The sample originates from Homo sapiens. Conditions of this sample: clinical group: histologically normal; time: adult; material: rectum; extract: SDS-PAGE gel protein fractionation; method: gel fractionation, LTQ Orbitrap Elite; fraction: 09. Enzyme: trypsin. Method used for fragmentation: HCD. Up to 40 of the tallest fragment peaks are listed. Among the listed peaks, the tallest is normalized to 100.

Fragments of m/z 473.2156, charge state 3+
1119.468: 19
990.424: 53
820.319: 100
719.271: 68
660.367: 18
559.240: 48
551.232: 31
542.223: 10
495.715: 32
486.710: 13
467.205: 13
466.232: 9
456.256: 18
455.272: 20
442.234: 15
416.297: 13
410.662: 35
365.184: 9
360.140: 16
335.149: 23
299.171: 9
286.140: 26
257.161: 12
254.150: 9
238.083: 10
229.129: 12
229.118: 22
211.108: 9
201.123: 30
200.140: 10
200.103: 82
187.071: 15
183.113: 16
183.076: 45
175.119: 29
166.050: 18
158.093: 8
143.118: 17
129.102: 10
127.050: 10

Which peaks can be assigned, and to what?
  175.119 y1
  335.149 y2
  559.240 y4
  719.271 y5
  360.140 y5 2+
  820.319 y6
  410.662 y6 2+
  467.205 y7 2+
  990.424 y8
  495.715 y8 2+
  1119.468 y9
  200.103 b2
  299.171 b3
  158.093 y1-NH3
  486.710 y8-H2O 2+
  551.232 y9-H2O 2+
  183.076 b2-NH3
  187.071 internal EG
  201.123 internal VE-CO
  211.108 internal VE-H2O
  229.118 internal VE
  286.140 internal VEG

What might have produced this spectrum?
AQVEGLTC[+57.0215]SHC[+57.0215]R
Conf.: 0.99

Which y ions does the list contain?
y1, y2, y4, y5, y6, y7, y8 and y9.

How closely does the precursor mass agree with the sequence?
Calculated m/z: 473.2152; error: +0.8 ppm.